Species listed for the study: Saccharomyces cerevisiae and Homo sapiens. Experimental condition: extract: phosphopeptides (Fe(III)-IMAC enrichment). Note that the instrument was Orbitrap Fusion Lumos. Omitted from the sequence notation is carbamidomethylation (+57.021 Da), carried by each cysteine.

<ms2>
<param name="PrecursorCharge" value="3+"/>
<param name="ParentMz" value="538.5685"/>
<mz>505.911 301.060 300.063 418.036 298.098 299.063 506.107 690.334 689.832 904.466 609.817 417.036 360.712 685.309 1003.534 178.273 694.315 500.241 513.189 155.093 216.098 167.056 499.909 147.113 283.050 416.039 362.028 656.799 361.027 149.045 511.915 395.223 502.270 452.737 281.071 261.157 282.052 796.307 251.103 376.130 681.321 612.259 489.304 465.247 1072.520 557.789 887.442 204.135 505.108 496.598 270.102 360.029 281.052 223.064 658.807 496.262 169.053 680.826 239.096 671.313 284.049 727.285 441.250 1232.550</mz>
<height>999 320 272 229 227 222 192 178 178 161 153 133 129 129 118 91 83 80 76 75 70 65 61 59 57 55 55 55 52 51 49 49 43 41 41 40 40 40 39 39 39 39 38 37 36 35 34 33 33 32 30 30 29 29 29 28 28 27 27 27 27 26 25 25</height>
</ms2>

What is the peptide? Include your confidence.
- HCSQVDS(+79.97)VRGFGGK | near certain, 99%

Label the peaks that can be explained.
ion	m/z
y1	147.113
y2	204.135
y3	261.157
y5	465.247
y7 2+	360.712
y12 2+	658.807
b2	298.098
b4	513.189
b5	612.259
b6	727.285
y8-H3PO4 2+	395.223
y9-H3PO4	904.466
y9-H3PO4 2+	452.737
y10-H3PO4	1003.534
y10-H3PO4 2+	502.270
y12-H3PO4 2+	609.817
y13-H3PO4 2+	689.832
b7-H3PO4	796.307
b12-H3PO4 2+	656.799
b13-H3PO4 2+	685.309
a2	270.102
precursor-H3PO4 3+	505.911
internal-SQ	216.098
internal-CSQ	376.130
y13-H3PO4 2+ isotope	690.334